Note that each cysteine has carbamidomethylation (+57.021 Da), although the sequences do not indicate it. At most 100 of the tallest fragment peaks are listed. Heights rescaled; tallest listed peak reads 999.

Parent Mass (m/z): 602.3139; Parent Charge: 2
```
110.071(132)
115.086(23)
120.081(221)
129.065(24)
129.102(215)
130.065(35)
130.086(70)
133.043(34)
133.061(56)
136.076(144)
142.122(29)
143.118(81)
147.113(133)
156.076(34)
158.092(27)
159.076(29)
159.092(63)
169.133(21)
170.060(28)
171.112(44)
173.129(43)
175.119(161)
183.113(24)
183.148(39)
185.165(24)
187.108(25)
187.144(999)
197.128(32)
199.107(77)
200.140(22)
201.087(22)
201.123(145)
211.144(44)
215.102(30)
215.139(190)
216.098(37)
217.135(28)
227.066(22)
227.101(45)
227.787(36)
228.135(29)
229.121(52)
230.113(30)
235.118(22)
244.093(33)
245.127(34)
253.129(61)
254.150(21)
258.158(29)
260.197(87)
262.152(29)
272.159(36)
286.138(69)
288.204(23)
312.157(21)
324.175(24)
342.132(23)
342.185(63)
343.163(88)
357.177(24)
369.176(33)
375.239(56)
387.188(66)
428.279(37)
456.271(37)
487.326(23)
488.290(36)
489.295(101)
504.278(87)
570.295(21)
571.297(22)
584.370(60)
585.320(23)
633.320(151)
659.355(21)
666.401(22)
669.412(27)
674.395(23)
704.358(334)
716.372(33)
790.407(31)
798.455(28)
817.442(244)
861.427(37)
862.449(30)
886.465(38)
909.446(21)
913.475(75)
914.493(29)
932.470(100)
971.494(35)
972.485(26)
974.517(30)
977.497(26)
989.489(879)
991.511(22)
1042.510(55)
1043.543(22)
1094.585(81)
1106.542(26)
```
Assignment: TLGDLAEELSR
Match probability: 0.99
Formula: C50H86N14O20 | Precursor error: -0.9 ppm | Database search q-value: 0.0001 | From protein: Protein misato homolog 1 (Msto1, Q2YDW2) | Position in protein: 505-515 | Taxon: Mus musculus | Precursor neutral mass: 1202.613 Da | Residues the ladder does not order: T1-L2
Peak identities: 143.118 (internal-LG-CO), 158.092 (y1-NH3+), 171.112 (internal-LG), 173.129 (internal-LS-CO), 175.119 (y1+), 183.113 (internal-LS-H2O), 187.144 (a2+), 197.128 (b2-H2O+), 201.087 (internal-AE), 201.123 (internal-LS), 215.139 (b2+), 245.127 (y2-NH3+), 254.150 (b3-H2O+), 262.152 (y2+), 272.159 (b3+), 286.138 (internal-LGD), 357.177 (internal-GDLA), 369.176 (b4-H2O+), 375.239 (y3+), 387.188 (b4+), 504.278 (y4+), 633.320 (y5+), 704.358 (y6+), 817.442 (y7+), 932.470 (y8+), 989.489 (y9+)

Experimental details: Sample organism: Mus musculus. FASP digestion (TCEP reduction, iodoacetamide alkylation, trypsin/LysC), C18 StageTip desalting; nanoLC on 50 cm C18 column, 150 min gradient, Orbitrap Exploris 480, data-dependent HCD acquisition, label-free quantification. Proteins were cut into peptides with trypsin. Fragmentation by HCD; spectra measured on Orbitrap Exploris 480.